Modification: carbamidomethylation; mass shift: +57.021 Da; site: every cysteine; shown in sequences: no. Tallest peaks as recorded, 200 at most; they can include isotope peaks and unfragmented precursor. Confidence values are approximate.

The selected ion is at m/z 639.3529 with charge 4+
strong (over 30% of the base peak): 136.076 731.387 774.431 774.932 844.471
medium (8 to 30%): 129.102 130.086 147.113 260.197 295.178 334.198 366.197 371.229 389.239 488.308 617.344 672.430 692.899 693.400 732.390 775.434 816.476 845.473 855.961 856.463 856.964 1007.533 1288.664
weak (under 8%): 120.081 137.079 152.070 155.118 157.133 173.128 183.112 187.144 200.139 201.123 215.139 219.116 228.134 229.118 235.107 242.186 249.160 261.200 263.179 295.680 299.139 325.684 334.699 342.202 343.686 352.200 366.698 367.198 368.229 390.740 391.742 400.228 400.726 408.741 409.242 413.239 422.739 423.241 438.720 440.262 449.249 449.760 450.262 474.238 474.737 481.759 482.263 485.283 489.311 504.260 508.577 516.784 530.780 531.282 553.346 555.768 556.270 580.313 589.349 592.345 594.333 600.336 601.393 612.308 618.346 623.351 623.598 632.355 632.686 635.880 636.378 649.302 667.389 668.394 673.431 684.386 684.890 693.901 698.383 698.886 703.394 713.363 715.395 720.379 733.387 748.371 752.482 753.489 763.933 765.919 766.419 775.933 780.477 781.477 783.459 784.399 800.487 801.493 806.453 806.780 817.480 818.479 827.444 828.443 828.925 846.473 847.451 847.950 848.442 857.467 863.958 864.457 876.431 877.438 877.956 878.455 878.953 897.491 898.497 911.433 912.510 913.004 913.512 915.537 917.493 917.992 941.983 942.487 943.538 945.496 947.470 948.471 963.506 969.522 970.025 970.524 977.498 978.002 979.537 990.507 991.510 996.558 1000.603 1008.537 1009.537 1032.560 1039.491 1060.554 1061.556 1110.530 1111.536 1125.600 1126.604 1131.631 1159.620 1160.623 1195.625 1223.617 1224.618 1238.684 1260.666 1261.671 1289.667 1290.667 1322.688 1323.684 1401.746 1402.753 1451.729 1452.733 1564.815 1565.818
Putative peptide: M[Oxidation]VRTINLYYNNRTVQAIVELK
Posterior probability: 0.99
Calculated monoisotopic mass: 2553.3737 Da
Mass error: +3.4 ppm
Intensity explained: 75%
Observed mass: 2553.382 Da
Stretches of unproven order: M1-T4, N11-R12, T13-V14
Peak annotations:
136.076	immonium Y
774.431	y_13(2+)
731.387	b_6
774.932	y_13(2+) M+1
844.471	b_7
855.961	y_14(2+)
692.899	y_12(2+)
260.197	y_2
856.463	y_14(2+) M+1
732.390	b_6 M+1
147.113	y_1
775.434	y_13(2+) M+2
693.400	y_12(2+) M+1
366.197	b_6(2+)
816.476	a_7
845.473	b_7 M+1
129.102	y_1-H2O
617.344	b_5
488.308	y_4
1007.533	b_8
856.964	y_14(2+) M+2
130.086	y_1-NH3
672.430	y_6
371.229	y_3-H2O
389.239	y_3
173.128	int(TV-CO)
667.389	b_6-CH4SO
137.079	immonium Y M+1
800.487	y_7
817.480	a_7 M+1
693.901	y_12(2+) M+2
422.739	b_7(2+)
780.477	b_7-CH4SO
366.698	b_6(2+) M+1
733.387	b_6 M+2
229.118	int(VE)
846.473	b_7 M+2
635.880	y_11(2+)
601.393	y_5
1008.537	b_8 M+1
504.260	b_4
912.510	y_15(2+)
765.919	y_13-NH3(2+)
618.346	b_5 M+1
636.378	y_11(2+) M+1
913.004	y_15(2+) M+1
200.139	int(IN-CO)
775.933	y_13(2+) M+3
589.349	a_5
766.419	y_13-NH3(2+) M+1
219.116	a_2
783.459	y_7-NH3
990.507	b_8-NH3
201.123	int(TV)
489.311	y_4 M+1
877.956	b_14(2+)
342.202	int(IVE)
242.186	y_2-H2O
261.200	y_2 M+1
943.538	b_8-CH4SO
673.431	y_6 M+1
969.522	y_16(2+)
979.537	a_8
684.386	y_17(3+)
857.467	y_14(2+) M+3
215.139	int(TI)
878.455	b_14(2+) M+1
623.351	p-CH4SO(4+)
847.451	y_14-NH3(2+)
1009.537	b_8 M+2
913.512	y_15(2+) M+2
970.025	y_16(2+) M+1
977.498	b_16(2+)
801.493	y_7 M+1
703.394	a_6
668.394	b_6-CH4SO M+1
228.134	int(IN)
413.239	int(AIVE)
391.742	y_7-H2O(2+)
623.598	p-CH4SO(4+) M+1
187.144	int(TI-CO)
941.983	b_15(2+)
781.477	b_7-CH4SO M+1
818.479	a_7 M+2
978.002	b_16(2+) M+1
183.112	b_2-CH4SO
827.444	b_7-NH3
991.510	b_8-NH3 M+1
847.950	y_14-NH3(2+) M+1
970.524	y_16(2+) M+2
423.241	b_7(2+) M+1
942.487	b_15(2+) M+1
440.262	b_4-CH4SO
553.346	b_5-CH4SO
367.198	b_6(2+) M+2
485.283	int(RTIN)
1195.625	b_20-H2O(2+)
878.953	b_14(2+) M+2
1000.603	y_9

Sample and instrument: Cleavage enzyme: trypsin. Acquisition details: instrument Orbitrap Exploris 480, fragmentation HCD.